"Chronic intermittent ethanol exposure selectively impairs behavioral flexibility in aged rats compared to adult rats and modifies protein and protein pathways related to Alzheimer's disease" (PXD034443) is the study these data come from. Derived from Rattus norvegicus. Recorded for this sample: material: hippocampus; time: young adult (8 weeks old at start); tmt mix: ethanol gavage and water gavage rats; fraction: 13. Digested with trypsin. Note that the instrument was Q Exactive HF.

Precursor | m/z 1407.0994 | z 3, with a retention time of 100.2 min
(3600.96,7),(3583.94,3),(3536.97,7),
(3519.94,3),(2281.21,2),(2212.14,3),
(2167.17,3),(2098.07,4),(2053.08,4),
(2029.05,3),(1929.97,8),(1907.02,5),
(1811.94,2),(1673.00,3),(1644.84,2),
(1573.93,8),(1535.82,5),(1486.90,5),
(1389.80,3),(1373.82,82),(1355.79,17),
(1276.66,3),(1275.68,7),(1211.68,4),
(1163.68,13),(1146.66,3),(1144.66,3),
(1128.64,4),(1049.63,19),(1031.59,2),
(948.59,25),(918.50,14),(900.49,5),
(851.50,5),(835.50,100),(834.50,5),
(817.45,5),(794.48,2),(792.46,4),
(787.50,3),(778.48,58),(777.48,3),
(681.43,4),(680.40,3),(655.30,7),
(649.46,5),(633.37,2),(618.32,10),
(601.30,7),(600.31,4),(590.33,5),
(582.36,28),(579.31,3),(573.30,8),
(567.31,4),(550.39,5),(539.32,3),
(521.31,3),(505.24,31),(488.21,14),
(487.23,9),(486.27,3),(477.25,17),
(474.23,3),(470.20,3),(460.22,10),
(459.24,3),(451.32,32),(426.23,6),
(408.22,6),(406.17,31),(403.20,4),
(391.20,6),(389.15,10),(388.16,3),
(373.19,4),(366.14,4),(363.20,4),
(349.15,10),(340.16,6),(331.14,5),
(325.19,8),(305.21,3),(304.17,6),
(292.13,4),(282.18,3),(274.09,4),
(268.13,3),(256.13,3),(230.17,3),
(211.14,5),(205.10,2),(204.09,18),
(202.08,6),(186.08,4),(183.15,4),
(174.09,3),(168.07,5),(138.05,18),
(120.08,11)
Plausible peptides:
1. NSFGVIPSTPLAIHTPLM[Oxidation]PNQSIDVSLPLNTLGPVMK[TMTpro] - strong, 85%
2. NSFGVIPSTPLAIHTP[Oxidation]LMPNQSIDVSLPLNTLGPVMK[TMTpro] - very weak, 5%
3. NSFGVIPSTPLAIHTPLMP[Oxidation]NQSIDVSLPLNTLGPVMK[TMTpro] - very weak, 5%
Elemental formula: C184[13C]7H313N45[15N]2O55S2
Monoisotopic mass: 4218.2757 Da
Bond coverage: 18 of 36
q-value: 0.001
Source protein: AP-2 complex subunit beta (Ap2b1, P62944)
Protein positions: 760-796
Measured neutral mass: 4218.276 Da
Interpreted peaks for the leading candidate:
m/z 451.32: y1
m/z 582.36: y2
m/z 681.43: y3
m/z 778.48: y4
m/z 835.50: y5
m/z 948.59: y6
m/z 1049.63: y7
m/z 1163.68: y8
m/z 1373.82: y10
m/z 1486.90: y11
m/z 1573.93: y12
m/z 1673.00: y13
m/z 202.08: b2
m/z 349.15: b3
m/z 406.17: b4
m/z 505.24: b5
m/z 618.32: b6
m/z 1535.82: b15
m/z 1146.66: y8-NH3
m/z 1355.79: y10-H2O
m/z 3583.94: y31-H2O
m/z 331.14: b3-H2O
m/z 388.16: b4-H2O
m/z 389.15: b4-NH3
m/z 487.23: b5-H2O
m/z 488.21: b5-NH3
m/z 600.31: b6-H2O
m/z 601.30: b6-NH3
m/z 174.09: a2
m/z 477.25: a5
m/z 590.33: a6
m/z 183.15: internal-IP-CO
m/z 205.10: internal-FG
m/z 211.14: internal-IP
m/z 282.18: internal-PLA
m/z 292.13: internal-SFG
m/z 304.17: internal-FGV
m/z 325.19: internal-PLN
m/z 340.16: internal-PNQ
m/z 391.20: internal-SFGV
m/z 426.23: internal-PLNT
m/z 539.32: internal-PLNTL
m/z 567.31: internal-PSTPLA
m/z 633.37: internal-PLAIHT
m/z 655.30: internal-PNQSID
m/z 120.08: immonium F
m/z 305.21: whole tag